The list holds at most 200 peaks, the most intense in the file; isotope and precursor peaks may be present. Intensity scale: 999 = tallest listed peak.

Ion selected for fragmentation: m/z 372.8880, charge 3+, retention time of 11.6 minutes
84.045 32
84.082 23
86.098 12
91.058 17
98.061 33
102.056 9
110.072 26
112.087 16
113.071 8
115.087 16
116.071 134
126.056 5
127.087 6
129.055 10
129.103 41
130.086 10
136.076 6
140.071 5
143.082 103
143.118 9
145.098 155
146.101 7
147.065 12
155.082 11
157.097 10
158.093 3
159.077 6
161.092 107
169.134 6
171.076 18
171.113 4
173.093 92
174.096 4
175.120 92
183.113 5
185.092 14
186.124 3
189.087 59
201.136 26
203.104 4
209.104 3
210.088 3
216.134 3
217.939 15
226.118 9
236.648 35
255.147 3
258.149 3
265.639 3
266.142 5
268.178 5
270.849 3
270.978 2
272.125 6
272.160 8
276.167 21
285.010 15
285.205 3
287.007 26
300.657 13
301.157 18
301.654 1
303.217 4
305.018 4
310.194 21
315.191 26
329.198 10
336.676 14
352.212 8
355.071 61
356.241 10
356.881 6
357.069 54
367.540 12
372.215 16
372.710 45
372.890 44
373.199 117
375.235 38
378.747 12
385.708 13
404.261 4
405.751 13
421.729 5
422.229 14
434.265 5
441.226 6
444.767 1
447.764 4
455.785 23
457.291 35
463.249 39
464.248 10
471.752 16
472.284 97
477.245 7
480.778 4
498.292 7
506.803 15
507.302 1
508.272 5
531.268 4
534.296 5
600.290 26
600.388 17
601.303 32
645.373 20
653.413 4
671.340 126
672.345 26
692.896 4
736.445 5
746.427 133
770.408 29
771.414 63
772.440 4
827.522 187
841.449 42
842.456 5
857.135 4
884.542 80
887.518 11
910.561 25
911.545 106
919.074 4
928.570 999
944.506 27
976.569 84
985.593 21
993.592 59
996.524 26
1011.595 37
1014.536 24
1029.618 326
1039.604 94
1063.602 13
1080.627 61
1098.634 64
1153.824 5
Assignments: y1 175.12, y2 276.17, y3 375.24, y4 472.28, y4 2+ 236.65, y5 600.39, y6 2+ 378.75, y7 827.52, y8 928.57, y8 3+ 310.19, y9 1029.62, b2 189.09, b6 645.37, y1-NH3 158.09, y7-NH3 2+ 405.75, y8-H2O 910.56, y8-NH3 911.55, y8-H2O 2+ 455.79, y9-NH3 2+ 506.80, b2-H2O 171.08, b3-H2O 272.13, a2 161.09, prec 3+ 372.89, int. TA-CO 145.10, int. TA-H2O 155.08, int. TA 173.09, int. TT-H2O 185.09, int. TT 203.10, int. RK 285.21, int. ARK 356.24, int. TARK 457.29, imm K-NH3 84.08, imm R-NH3 112.09, int. TA-CO 13C 146.10, int. TA 13C 174.10, y9-NH3 2+ 13C 507.30
Candidates, best first:
#1 STTARKPVTR (99%)
Modifications: none
Explained intensity: 53%
Cleavages seen: 9 of 9
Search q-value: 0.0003

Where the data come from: Species sampled: Homo sapiens. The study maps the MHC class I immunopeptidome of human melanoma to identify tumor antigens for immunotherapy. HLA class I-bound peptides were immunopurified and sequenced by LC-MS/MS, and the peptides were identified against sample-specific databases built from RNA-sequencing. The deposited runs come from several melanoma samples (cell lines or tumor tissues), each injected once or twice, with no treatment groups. The sample: extract: MHC class I immunoprecipitated peptides. A protease was not used on the sample before the peptides were measured. Measurements were performed with orbitrap as the instrument.